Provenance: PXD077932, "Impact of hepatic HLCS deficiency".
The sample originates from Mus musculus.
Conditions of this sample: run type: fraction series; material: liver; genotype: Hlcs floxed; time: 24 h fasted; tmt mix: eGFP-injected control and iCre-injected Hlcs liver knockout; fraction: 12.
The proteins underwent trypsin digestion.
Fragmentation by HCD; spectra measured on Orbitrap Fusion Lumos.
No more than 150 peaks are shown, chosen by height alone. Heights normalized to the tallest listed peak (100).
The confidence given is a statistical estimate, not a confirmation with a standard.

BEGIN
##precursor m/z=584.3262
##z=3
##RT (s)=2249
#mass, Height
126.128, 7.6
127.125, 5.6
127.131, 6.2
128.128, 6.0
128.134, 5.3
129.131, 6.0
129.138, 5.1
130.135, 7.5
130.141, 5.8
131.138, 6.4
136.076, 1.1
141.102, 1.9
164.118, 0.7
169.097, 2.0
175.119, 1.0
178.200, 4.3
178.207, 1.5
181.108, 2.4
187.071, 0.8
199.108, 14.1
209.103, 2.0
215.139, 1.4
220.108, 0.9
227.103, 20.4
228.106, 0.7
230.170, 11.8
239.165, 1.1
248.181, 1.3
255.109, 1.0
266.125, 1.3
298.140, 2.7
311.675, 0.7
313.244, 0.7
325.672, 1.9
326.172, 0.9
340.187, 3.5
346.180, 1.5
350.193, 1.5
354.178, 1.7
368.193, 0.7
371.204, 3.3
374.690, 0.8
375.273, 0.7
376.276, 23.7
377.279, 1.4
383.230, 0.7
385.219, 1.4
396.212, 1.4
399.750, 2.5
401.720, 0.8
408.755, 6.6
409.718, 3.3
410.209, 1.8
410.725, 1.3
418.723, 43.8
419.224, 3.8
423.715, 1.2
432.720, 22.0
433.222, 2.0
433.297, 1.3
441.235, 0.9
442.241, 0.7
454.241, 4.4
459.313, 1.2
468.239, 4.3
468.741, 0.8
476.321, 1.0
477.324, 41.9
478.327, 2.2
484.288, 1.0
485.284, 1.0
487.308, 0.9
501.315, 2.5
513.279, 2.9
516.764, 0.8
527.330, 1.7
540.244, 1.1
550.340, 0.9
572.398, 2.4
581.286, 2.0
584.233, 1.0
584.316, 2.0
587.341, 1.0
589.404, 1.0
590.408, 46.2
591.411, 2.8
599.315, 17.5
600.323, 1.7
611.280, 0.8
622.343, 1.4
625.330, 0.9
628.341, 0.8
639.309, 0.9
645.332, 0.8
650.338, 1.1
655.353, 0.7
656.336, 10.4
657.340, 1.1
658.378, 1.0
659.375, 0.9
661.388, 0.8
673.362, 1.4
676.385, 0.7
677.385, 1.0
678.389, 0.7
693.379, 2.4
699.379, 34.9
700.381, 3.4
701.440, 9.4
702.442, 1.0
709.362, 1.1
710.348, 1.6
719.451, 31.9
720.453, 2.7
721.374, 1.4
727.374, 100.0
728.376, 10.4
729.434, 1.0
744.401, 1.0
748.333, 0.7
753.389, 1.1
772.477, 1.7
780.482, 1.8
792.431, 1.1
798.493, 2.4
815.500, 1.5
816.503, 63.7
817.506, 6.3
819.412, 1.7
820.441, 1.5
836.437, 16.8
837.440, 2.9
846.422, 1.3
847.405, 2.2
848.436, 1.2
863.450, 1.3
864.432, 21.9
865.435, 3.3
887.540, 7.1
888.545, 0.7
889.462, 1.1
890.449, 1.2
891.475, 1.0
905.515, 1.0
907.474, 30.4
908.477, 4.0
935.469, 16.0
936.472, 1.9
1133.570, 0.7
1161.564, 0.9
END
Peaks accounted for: 376.28 = y1+; 477.32 = y2+; 239.17 = y2++; 590.41 = y3+; 719.45 = y4+; 816.50 = y5+; 408.76 = y5++; 887.54 = y6+; 371.20 = b3+; 484.29 = b4+; 599.32 = b5+; 656.34 = b6+; 727.37 = b7+; 864.43 = b8+; 432.72 = b8++; 935.47 = b9+; 468.24 = b9++; 516.76 = b10++; 1161.56 = b11+; 581.29 = b11++; 459.31 = y2-H2O+; 572.40 = y3-H2O+; 701.44 = y4-H2O+; 798.49 = y5-H2O+; 399.75 = y5-H2O++; 354.18 = b3-NH3+; 639.31 = b6-NH3+; 709.36 = b7-H2O+; 710.35 = b7-NH3+; 846.42 = b8-H2O+; 847.41 = b8-NH3+; 423.72 = b8-H2O++; 628.34 = a6+; 699.38 = a7+; 836.44 = a8+; 907.47 = a9+; 1133.57 = a11+; 141.10 = internal AP-CO; 169.10 = internal AP; 181.11 = internal AH-CO; 199.11 = internal PE-CO; 209.10 = internal AH; 215.14 = internal LT; 227.10 = internal PE; 266.13 = internal GAH; 298.14 = internal APE; 340.19 = internal PEL; 385.22 = internal DRL; 441.24 = internal PELT; 442.24 = internal RLDG; 230.17 = cleaved tag; 126.13 = reporter ion; 127.13 = reporter ion; 127.13 = reporter ion; 128.13 = reporter ion; 128.13 = reporter ion; 129.13 = reporter ion; 129.14 = reporter ion; 130.14 = reporter ion; 130.14 = reporter ion; 131.14 = reporter ion; 228.11 = internal PE 13C; 377.28 = y1+ 13C; 433.22 = b8++ 13C; 468.74 = b9++ 13C; 478.33 = y2+ 13C; 591.41 = y3+ 13C; 600.32 = b5+ 13C; 657.34 = b6+ 13C; 700.38 = a7+ 13C; 702.44 = y4-H2O+ 13C; 720.45 = y4+ 13C; 728.38 = b7+ 13C; 817.51 = y5+ 13C; 837.44 = a8+ 13C; 865.44 = b8+ 13C; 888.55 = y6+ 13C; 908.48 = a9+ 13C; 936.47 = b9+ 13C
Call: VDRLDGAHAPELTK[+229.1629] 99%
Backbone bonds with an ion: 11 of 13
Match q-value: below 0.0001
Protein: Glutaredoxin-3 (Glrx3, Q9CQM9)
Residues: 99-112
Organism: Mus musculus
Observed mass: 1749.957 Da